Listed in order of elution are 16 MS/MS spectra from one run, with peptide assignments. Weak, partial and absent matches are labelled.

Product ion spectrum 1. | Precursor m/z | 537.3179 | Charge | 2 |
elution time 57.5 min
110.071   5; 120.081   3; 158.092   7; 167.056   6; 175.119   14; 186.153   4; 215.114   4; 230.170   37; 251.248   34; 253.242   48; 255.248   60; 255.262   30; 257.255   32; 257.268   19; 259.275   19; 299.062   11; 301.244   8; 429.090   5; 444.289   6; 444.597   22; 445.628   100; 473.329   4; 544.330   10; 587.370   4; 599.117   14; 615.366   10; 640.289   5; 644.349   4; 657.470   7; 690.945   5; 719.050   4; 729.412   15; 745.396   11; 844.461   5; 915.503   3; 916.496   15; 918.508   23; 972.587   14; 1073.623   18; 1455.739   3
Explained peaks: 175.119: y_1 +R, 644.349: y_7, 745.396: y_8 +T, 544.330: b_4, 615.366: b_5 +A, 729.412: b_6 +N, 158.092: y_1-NH3, 215.114: y_2-NH3, 301.244: a_1, 587.370: a_5, 1073.623: prec, 230.170: cleaved tag
Best candidate: [TMT6plex]-VTGGANLGR, strong, 90%

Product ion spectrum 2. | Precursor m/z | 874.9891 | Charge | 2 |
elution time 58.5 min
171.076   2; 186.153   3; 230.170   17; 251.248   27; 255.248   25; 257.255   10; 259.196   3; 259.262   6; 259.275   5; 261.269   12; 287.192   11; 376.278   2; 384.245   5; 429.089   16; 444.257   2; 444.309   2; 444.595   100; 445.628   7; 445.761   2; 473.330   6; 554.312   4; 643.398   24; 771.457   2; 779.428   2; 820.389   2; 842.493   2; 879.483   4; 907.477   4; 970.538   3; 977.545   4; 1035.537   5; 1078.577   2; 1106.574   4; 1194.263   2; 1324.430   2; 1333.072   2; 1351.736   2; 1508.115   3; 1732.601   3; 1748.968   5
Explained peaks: 376.278: y_1 +K[TMT6plex], 473.330: y_2 +P, 643.398: y_4 +P[Oxidation]G, 771.457: y_6 +GA, 842.493: y_7 +A, 970.538: y_9 +GA, 287.192: b_1 +[TMT6plex]-G, 384.245: b_2 +P, 554.312: b_4 +P[Oxidation]G, 779.428: b_6 +PQ, 907.477: b_8 +GA, 1035.537: b_10 +AG, 1106.574: b_11 +A, 259.196: a_1, 879.483: a_8, 1078.577: a_11, 1748.968: prec, 230.170: cleaved tag
Best candidate: [TMT6plex]-GPP[Oxidation]GPQGAAGAP[Oxidation]GPK[TMT6plex], moderate, 75%

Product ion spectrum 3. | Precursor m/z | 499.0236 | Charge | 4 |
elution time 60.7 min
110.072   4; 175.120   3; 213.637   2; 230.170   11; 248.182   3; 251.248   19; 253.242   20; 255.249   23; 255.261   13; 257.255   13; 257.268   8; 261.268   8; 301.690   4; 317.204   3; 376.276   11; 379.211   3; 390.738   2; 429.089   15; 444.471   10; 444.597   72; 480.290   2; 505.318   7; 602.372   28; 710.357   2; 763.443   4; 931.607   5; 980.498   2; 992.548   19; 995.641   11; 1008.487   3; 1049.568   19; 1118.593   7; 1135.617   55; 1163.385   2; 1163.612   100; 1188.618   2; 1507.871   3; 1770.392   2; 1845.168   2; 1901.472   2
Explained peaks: 376.276: y_1 +K[TMT6plex], 505.318: y_2 +E, 602.372: y_3 +P, 301.690: y_3++, 317.204: b_1 +[TMT6plex]-S, 390.738: b_5++, 992.548: b_7 +PD, 1049.568: b_8 +G, 1163.612: b_9 +N, 763.443: b_5-NH3, 1135.617: a_9, 110.072: imm H, 230.170: cleaved tag
Best candidate: [TMT6plex]-SHLGRPDGNPMPEK[TMT6plex], very strong, 99%

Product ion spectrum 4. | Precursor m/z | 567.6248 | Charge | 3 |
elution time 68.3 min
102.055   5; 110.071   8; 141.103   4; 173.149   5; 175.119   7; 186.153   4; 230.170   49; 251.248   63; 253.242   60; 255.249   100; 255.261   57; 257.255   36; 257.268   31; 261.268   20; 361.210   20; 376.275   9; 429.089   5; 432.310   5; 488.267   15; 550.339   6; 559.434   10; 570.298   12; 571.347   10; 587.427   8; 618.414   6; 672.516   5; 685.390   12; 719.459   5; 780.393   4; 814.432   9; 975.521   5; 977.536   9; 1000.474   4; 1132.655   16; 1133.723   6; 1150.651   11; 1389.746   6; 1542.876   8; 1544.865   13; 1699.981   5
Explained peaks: 175.119: y_1 +R, 570.298: y_6, 488.267: b_4, 230.170: cleaved tag
Best candidate: [TMT6plex]-GGSGPP[Oxidation]GATGFP[Oxidation]GPAGR, very weak, 35%

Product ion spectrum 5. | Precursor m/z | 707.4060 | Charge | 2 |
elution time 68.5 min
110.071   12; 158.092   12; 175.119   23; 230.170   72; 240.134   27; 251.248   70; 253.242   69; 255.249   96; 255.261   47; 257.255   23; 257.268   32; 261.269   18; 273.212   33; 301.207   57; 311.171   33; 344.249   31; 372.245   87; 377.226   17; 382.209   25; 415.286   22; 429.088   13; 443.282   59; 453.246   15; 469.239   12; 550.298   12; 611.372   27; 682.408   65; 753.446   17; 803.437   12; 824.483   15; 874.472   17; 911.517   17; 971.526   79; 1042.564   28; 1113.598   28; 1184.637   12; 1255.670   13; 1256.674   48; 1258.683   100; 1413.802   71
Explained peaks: 175.119: y_1 +R, 803.437: y_9, 874.472: y_10 +A, 971.526: y_11 +P, 1042.564: y_12 +A, 1113.598: y_13 +A, 301.207: b_1 +[TMT6plex]-A, 372.245: b_2 +A, 443.282: b_3 +A, 611.372: b_5 +PA, 682.408: b_6 +A, 753.446: b_7 +A, 824.483: b_8 +A, 911.517: b_9 +S, 158.092: y_1-NH3, 273.212: a_1, 344.249: a_2, 415.286: a_3, 1413.802: prec, 240.134: internal AAP, 311.171: internal AAPA, 382.209: internal PAAAA, 469.239: internal PAAAAS, 230.170: cleaved tag
Best candidate: [TMT6plex]-AAAPAAAASVATGR, very strong, 99%

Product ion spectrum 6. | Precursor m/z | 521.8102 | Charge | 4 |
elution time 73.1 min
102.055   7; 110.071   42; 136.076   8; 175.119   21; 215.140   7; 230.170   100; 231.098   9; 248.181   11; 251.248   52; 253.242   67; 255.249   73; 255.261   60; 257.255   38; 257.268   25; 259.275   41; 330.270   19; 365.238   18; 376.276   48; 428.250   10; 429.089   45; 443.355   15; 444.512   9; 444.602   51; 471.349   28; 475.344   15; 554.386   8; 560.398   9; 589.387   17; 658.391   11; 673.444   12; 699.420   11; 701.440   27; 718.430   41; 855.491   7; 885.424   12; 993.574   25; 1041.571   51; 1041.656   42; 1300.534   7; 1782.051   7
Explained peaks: 376.276: y_1 +K[TMT6plex], 475.344: y_2 +V, 589.387: y_3 +N, 718.430: y_4 +E, 855.491: y_5 +H, 428.250: y_5++, 471.349: b_2 +K[TMT6plex]L, 701.440: b_4 +TE, 1041.656: b_7 +IIN, 554.386: b_3-H2O, 330.270: a_1, 443.355: a_2, 673.444: a_4, 102.055: imm E, 110.071: imm H, 230.170: cleaved tag
Best candidate: K[TMT6plex]LTEIINTSHENVK[TMT6plex], moderate, 70% or [TMT6plex]-KLTEIINTSHENVK[TMT6plex], very weak, 30%

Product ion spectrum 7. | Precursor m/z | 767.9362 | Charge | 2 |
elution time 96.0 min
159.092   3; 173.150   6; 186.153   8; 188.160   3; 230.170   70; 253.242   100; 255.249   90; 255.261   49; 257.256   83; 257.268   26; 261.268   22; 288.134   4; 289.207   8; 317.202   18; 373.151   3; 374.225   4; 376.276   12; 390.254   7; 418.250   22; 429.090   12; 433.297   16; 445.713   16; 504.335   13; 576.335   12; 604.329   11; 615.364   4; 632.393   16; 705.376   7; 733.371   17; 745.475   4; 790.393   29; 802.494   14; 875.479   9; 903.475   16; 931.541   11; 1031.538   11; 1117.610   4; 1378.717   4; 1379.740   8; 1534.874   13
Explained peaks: 376.276: y_1 +K[TMT6plex], 433.297: y_2 +G, 504.335: y_3 +A, 632.393: y_4 +Q, 745.475: y_5 +I, 802.494: y_6 +G, 931.541: y_7 +E, 1117.610: y_8 +W, 317.202: b_1 +[TMT6plex]-S, 418.250: b_2 +T, 604.329: b_3 +W, 733.371: b_4 +E, 790.393: b_5 +G, 903.475: b_6 +I, 1031.538: b_7 +Q, 615.364: y_4-NH3, 289.207: a_1, 390.254: a_2, 576.335: a_3, 705.376: a_4, 875.479: a_6, 373.151: internal WEG, 159.092: imm W, 230.170: cleaved tag
Best candidate: [TMT6plex]-STWEGIQAGK[TMT6plex], very strong, 99%

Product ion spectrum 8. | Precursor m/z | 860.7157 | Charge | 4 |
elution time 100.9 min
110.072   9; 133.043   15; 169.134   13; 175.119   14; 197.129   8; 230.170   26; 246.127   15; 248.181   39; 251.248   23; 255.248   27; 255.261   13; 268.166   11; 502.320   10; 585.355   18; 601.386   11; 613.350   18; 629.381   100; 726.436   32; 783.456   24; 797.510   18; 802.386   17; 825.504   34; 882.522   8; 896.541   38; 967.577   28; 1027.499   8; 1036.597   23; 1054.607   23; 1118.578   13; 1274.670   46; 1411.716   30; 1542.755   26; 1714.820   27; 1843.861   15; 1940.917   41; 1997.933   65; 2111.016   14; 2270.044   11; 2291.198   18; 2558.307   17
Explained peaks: 175.119: y_1 +R, 2291.198: y_22, 2558.307: y_25 +PGP[Oxidation], 613.350: b_5, 726.436: b_6 +I, 783.456: b_7 +G, 882.522: b_8 +V, 1036.597: b_10 +PG, 585.355: a_5, 230.170: cleaved tag
Best candidate: [TMT6plex]-GPTGAIGVPGP[Oxidation]P[Oxidation]GAQGEK[TMT6plex]GEQGPAGIVGPSGPR, very weak, 10% or [TMT6plex]-GPTGAIGVPGPP[Oxidation]GAQGEK[TMT6plex]GEQGPAGIVGP[Oxidation]SGPR, very weak, 5% or [TMT6plex]-GPTGAIGVPGPP[Oxidation]GAQGEK[TMT6plex]GEQGPAGIVGPSGP[Oxidation]R, very weak, 5% or [TMT6plex]-GPTGAIGVP[Oxidation]GPP[Oxidation]GAQGEK[TMT6plex]GEQGPAGIVGPSGPR, very weak, 5%

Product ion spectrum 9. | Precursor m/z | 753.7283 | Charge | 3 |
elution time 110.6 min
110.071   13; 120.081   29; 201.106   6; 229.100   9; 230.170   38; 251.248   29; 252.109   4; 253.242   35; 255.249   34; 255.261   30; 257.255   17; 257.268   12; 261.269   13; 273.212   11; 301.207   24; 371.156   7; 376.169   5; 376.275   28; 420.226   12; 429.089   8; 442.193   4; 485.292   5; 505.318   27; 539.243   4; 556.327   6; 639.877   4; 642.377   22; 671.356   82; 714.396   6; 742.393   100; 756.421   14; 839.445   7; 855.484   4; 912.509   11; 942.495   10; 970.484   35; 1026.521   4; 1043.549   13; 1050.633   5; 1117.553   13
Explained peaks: 376.275: y_1 +K[TMT6plex], 505.318: y_2 +E, 642.377: y_3 +H, 756.421: y_4 +N, 855.484: y_5 +V, 912.509: y_6 +G, 1043.549: y_7 +M, 301.207: b_1 +[TMT6plex]-A, 485.292: b_3 +PS, 556.327: b_4 +A, 671.356: b_5 +D, 742.393: b_6 +A, 839.445: b_7 +P, 970.484: b_8 +M, 1117.553: b_9 +F, 1026.521: y_7-NH3, 273.212: a_1, 714.396: a_6, 942.495: a_8, 201.106: internal PM-CO, 229.100: internal PM, 252.109: internal NH, 371.156: internal PSAD, 376.169: internal PMF, 442.193: internal PSADA, 539.243: internal PSADAP, 110.071: imm H, 120.081: imm F, 230.170: cleaved tag
Best candidate: [TMT6plex]-APSADAPMFVMGVNHEK[TMT6plex], very strong, 99%

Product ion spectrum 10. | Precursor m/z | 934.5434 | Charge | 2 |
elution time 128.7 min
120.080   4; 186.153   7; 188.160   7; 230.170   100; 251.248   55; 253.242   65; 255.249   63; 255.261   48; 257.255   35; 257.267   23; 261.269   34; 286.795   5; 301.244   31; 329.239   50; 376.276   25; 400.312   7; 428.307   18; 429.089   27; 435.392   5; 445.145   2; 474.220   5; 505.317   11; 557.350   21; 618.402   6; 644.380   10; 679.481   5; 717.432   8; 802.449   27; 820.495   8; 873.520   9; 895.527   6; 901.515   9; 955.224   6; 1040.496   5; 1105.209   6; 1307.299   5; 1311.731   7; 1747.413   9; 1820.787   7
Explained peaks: 376.276: y_1 +K[TMT6plex], 505.317: y_2 +E, 618.402: y_3 +I, 820.495: y_5 +TT, 1311.731: y_10, 329.239: b_1 +[TMT6plex]-V, 428.307: b_2 +V, 557.350: b_3 +E, 644.380: b_4 +S, 802.449: b_6 +TG, 901.515: b_7 +V, 301.244: a_1, 400.312: a_2, 873.520: a_7, 120.080: imm F, 230.170: cleaved tag
Best candidate: [TMT6plex]-VVESTGVFTTIEK[TMT6plex], very strong, 99%

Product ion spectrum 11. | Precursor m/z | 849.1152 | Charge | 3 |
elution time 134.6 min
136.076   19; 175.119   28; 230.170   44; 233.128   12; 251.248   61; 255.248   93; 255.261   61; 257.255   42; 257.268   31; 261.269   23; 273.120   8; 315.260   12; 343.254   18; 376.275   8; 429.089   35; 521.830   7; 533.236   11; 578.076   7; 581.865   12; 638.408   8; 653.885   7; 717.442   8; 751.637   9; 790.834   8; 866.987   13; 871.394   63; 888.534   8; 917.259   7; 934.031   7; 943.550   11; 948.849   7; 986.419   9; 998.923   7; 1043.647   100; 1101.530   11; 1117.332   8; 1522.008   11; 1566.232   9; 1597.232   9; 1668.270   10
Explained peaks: 175.119: y_1 +R, 871.394: y_7, 986.419: y_8 +N[Deamidated], 343.254: b_1 +[TMT6plex]-L, 1043.647: b_5, 273.120: y_2-NH3, 533.236: y_4-NH3, 315.260: a_1, 136.076: imm Y, 230.170: cleaved tag
Best candidate: [TMT6plex]-LLK[TMT6plex]DDFLQQN[Deamidated]GYTPYDR, weak, 55%

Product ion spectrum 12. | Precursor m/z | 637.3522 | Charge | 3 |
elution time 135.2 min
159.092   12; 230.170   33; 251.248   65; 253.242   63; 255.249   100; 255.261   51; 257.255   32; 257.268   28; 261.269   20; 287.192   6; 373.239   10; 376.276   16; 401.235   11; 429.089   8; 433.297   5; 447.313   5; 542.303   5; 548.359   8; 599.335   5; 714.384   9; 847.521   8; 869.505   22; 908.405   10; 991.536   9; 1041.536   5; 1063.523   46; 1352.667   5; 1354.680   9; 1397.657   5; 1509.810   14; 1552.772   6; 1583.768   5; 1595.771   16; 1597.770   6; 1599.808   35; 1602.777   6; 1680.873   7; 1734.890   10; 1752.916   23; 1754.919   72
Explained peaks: 376.276: y_1 +K[TMT6plex], 447.313: y_2 +A, 548.359: y_3 +T, 847.521: y_5 +LW, 542.303: y_7++ +VD[Cation:Na], 1509.810: y_11, 287.192: b_1 +[TMT6plex]-G, 401.235: b_2 +N, 599.335: b_4 +PT, 1063.523: b_8, 373.239: a_2, 159.092: imm W, 230.170: cleaved tag
Best candidate: [TMT6plex]-GNPTVEVDLWTAK[TMT6plex] with a sodium ion in place of a proton (+21.982 Da); the site is not settled, strong, 90%

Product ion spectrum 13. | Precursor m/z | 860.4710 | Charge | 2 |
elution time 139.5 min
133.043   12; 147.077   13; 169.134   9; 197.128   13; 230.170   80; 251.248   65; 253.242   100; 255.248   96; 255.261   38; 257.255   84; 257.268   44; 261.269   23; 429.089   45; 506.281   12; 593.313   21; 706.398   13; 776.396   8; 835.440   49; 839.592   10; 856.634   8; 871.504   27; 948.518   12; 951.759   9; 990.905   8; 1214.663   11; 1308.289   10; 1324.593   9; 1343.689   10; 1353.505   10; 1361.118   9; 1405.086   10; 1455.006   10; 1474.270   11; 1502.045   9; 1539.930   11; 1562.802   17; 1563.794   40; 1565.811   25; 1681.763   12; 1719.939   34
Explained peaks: 147.077: y_1 +Q, 1214.663: y_10, 1343.689: y_11 +E, 506.281: b_2 +[TMT6plex]-FE, 593.313: b_3 +S, 706.398: b_4 +L, 835.440: b_5 +E, 948.518: b_6 +L, 1719.939: prec, 133.043: imm C(cam), 230.170: cleaved tag
Best candidate: [TMT6plex]-FESLELC[Carbamidomethyl]RPVLQ, strong, 90%

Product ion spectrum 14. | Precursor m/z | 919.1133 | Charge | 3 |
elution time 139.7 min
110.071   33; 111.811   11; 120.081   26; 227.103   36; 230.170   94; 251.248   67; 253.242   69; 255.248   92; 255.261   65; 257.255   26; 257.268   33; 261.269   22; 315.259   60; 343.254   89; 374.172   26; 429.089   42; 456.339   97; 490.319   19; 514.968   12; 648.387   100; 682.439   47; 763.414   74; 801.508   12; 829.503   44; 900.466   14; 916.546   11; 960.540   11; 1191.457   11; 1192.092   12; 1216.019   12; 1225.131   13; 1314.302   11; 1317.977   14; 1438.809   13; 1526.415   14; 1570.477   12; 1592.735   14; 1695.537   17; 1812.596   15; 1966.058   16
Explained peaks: 490.319: y_3 +GGK[TMT6plex], 648.387: y_5 +GT, 763.414: y_6 +N[Deamidated], 900.466: y_7 +H, 343.254: b_1 +[TMT6plex]-I, 456.339: b_2 +I, 682.439: b_4 +PE, 829.503: b_5 +F, 315.259: a_1, 801.508: a_5, 227.103: internal PE, 374.172: internal PEF, 110.071: imm H, 120.081: imm F, 230.170: cleaved tag
Best candidate: [TMT6plex]-IIPEFM[Oxidation]C[Carbamidomethyl]QGGDFTNHN[Deamidated]GTGGK[TMT6plex], moderate, 70%

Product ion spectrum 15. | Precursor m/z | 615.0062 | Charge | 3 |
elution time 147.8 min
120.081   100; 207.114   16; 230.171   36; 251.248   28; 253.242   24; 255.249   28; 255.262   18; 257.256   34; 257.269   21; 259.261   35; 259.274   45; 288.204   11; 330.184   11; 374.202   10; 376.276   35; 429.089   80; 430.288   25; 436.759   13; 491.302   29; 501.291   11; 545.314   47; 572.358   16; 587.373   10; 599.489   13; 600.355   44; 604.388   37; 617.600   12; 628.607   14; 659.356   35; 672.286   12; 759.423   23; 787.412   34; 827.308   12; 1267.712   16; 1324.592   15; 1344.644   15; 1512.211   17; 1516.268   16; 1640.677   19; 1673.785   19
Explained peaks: 376.276: y_1 +K[TMT6plex], 491.302: y_2 +D, 604.388: y_3 +I, 430.288: b_2 +[TMT6plex]-SL, 545.314: b_3 +N[Deamidated], 659.356: b_4 +N, 787.412: b_5 +Q, 759.423: a_5, 120.081: imm F, 230.171: cleaved tag
Best candidate: [TMT6plex]-SLN[Deamidated]NQFASFIDK[TMT6plex], very strong, 98%

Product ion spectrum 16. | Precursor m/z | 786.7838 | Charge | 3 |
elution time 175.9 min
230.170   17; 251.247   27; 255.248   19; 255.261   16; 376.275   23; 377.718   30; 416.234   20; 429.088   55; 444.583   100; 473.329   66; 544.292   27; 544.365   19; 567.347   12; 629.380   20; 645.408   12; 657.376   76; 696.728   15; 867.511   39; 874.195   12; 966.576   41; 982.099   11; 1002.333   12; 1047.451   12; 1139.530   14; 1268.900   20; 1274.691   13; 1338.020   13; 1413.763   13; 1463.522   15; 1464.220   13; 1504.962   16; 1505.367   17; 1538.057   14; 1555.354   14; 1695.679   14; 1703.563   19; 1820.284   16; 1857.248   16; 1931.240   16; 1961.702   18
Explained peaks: 376.275: y_1 +K[TMT6plex], 473.329: y_2 +P, 544.365: y_3 +A, 645.408: y_4 +T, 416.234: b_2 +[TMT6plex]-AN[Deamidated], 544.292: b_3 +Q, 657.376: b_4 +L, 867.511: b_6 +PL, 966.576: b_7 +V, 629.380: a_4, 230.170: cleaved tag
Best candidate: [TMT6plex]-AN[Deamidated]QLPLVIEFTEQTAPK[TMT6plex], very strong, 98%

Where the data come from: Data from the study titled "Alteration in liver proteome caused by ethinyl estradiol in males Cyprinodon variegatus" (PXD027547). This sample is of Cyprinodon variegatus origin. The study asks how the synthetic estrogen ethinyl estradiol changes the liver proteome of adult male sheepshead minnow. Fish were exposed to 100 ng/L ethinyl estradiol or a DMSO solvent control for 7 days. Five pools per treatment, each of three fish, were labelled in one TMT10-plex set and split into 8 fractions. Experimental condition: run type: fraction series; material: liver; sex: male; TMT mix: 5 ethinyl estradiol 100 ng/L pools and 5 solvent control (DMSO) pools; time: 7 days exposure. Protein digestion was performed with trypsin. The data come from LTQ Orbitrap Elite.